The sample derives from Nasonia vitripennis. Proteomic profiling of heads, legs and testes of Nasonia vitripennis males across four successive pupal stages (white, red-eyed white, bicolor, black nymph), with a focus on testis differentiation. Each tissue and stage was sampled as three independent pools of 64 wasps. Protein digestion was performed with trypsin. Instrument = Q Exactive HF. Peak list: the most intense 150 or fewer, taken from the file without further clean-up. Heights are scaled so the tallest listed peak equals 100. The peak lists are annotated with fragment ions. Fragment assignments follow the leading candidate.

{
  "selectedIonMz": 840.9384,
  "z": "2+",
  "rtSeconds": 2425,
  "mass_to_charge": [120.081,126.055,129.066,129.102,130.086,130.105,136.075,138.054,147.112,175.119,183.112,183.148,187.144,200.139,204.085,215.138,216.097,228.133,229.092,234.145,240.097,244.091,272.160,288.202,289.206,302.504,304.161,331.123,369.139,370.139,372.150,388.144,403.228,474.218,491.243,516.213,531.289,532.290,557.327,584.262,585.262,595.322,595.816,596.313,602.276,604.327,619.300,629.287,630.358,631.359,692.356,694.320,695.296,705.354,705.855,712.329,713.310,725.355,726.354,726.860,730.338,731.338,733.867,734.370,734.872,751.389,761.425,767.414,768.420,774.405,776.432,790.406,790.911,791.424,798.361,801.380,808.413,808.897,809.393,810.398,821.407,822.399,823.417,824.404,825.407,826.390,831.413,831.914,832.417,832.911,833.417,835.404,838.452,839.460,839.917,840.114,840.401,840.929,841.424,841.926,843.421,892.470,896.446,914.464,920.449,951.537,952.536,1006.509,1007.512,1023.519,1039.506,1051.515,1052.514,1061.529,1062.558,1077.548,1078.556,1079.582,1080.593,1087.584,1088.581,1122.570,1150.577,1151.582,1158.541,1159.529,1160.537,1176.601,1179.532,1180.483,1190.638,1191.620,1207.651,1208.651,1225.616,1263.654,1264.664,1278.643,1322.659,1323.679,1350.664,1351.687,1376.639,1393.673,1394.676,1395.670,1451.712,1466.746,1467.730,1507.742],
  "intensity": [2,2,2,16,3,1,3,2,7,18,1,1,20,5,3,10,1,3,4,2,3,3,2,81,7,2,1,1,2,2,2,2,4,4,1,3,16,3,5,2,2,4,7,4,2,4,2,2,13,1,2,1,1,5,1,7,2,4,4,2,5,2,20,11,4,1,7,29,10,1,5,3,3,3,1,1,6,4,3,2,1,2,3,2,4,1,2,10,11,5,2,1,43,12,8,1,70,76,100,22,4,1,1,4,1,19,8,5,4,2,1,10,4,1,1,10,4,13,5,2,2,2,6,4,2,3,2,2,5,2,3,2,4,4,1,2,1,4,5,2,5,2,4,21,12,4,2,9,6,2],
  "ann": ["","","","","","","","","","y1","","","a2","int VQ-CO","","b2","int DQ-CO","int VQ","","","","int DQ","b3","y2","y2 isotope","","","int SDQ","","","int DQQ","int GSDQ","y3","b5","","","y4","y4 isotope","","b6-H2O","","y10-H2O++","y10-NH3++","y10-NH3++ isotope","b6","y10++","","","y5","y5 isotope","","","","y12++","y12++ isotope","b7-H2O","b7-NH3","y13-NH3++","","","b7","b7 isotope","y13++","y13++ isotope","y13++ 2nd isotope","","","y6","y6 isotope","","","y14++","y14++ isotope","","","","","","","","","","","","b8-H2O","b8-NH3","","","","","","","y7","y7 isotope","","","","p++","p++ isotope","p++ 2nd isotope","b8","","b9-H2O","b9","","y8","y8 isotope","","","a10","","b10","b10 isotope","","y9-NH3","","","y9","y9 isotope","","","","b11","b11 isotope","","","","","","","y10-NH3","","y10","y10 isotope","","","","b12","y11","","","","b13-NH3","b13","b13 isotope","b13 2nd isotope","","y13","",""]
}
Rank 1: TLGSDQQIAHVQDIR
Probability correct: 99%
Modifications: none
Chemical formula: C70H117N23O25
Calculated monoisotopic mass: 1679.8591 Da
Precursor mass error: +1.9 ppm
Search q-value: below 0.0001
Protein: DAD domain-containing protein (A0A7M7M662)
Residues the ladder does not order: none